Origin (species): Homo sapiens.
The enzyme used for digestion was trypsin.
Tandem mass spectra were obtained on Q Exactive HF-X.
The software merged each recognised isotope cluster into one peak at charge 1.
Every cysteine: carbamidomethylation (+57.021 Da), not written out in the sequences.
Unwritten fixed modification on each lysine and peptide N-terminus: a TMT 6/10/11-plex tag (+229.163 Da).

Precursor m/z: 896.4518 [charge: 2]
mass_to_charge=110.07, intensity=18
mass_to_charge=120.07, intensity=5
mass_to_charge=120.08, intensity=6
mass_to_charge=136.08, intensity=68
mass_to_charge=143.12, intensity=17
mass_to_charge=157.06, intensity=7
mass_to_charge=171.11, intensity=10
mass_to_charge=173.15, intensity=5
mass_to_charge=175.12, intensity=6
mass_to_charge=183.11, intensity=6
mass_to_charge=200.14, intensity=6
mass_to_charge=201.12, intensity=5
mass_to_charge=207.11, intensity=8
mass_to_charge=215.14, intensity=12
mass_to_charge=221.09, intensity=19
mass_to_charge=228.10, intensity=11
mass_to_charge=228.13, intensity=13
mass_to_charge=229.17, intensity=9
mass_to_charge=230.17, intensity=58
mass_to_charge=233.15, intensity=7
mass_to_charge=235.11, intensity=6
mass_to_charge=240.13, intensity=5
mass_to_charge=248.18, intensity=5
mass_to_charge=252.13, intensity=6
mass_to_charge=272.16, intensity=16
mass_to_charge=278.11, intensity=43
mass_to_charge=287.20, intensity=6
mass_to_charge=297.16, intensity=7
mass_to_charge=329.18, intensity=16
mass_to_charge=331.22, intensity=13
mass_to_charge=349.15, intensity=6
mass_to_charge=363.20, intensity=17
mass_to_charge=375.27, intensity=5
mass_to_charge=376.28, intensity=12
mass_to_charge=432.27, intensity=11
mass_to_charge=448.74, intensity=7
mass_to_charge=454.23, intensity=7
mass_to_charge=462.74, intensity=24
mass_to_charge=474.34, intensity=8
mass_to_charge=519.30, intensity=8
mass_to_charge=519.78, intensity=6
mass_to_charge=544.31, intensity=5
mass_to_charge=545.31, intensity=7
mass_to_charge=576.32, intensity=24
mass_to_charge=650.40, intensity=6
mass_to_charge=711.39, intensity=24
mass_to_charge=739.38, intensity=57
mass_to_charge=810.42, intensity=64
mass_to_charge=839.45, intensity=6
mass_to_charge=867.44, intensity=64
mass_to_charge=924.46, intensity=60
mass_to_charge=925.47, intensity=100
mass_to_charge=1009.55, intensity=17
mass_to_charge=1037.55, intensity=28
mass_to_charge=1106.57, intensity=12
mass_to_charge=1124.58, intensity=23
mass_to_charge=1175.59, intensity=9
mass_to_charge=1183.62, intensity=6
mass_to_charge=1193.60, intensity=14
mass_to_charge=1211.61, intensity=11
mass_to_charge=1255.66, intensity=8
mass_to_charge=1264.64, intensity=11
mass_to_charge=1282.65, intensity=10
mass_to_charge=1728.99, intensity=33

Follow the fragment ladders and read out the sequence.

Precursor at m/z 896.4518 and 2+, hence neutral mass 1790.889 Da.

We read the y series from the C-terminus, starting from water plus a proton (19.018):
y1 120.07: +101.05 = T
y2 233.15: +113.08 = L/I
y(n) 925.47: +692.32 = a gap of unknown composition
Interval from the last y ion to the full peptide (MH+): 866.43 = a gap of unknown composition

The b ladder begins at 1.007 (a proton) and is read from the N-terminus:
b1 331.22: +330.21 = T with the terminal +229.16
b2 432.27: +101.05 = T
b3 519.30: +87.03 = S
b4 576.32: +57.02 = G
b5 739.38: +163.06 = Y
b6 810.42: +71.04 = A
b7 867.44: +57.02 = G
b8 924.46: +57.02 = G
b9 1037.55: +113.09 = L/I
b10 1124.58: +87.03 = S
b11 1211.61: +87.03 = S
b12 1282.65: +71.04 = A

b 1282.65 plus y 233.15 differs from the neutral mass plus two protons by 277.10 = a gap that may be N + Y (this step gives no order)

What the steps support is TTSGYAGGLSSA[gap 277.10]LT; they leave the rest open. L = Leu or Ile.

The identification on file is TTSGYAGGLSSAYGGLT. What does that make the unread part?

Gap 277.10 -> YGG (277.106)
The whole peptide comes to 1790.889 Da, against 1790.889 measured.

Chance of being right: 0.99
Assigned peaks: 925.47 [y10], 136.08 [imm(Y)], 867.44 [b7], 810.42 [b6], 924.46 [b8], 230.17 [intact tag], 739.38 [b5], 278.11 [internal YGG], 1037.55 [b9], 576.32 [b4], 711.39 [a5], 1124.58 [b10], 221.09 [internal GY], 143.12 [internal GL-CO], 1009.55 [a9], 272.16 [y3-H2O], 329.18 [y4-H2O], 1193.60 [b11-H2O], 228.13 [internal GGL], 331.22 [b1], 1106.57 [b10-H2O], 215.14 [y2-H2O], 1211.61 [b11], 1264.64 [b12-H2O], 432.27 [b2], 171.11 [internal GL], 1282.65 [b12], 519.30 [b3], 207.11 [internal YA-CO], 233.15 [y2], 839.45 [a7], 349.15 [internal GYAG], 183.11 [internal LS-H2O], 235.11 [internal YA], 1183.62 [a11], 120.07 [y1], 201.12 [internal LS]